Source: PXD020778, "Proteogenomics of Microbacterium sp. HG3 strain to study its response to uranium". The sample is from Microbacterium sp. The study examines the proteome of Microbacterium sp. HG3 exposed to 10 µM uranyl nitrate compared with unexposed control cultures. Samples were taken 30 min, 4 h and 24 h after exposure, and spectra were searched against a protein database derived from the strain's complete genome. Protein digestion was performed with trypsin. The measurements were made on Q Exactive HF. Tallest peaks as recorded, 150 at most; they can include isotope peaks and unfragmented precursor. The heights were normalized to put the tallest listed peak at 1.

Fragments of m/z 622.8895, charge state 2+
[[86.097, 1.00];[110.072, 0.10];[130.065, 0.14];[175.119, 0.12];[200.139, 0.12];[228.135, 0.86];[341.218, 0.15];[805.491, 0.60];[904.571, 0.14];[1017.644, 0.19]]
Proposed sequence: INLVGTFLVIR, 90%
Modified residues: none
Monoisotopic mass: 1243.7652 Da
Error: -0.6 ppm
Explained intensity: 89%
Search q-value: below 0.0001
Neutral mass: 1243.764 Da
Residues whose order the peaks leave open: I1-N2, G5-I10
Assigned peaks: y1 (175.119), y7 (805.491), y9 (1017.644), b2 (228.135), b3 (341.218), a2 (200.139), immonium L/I (86.097)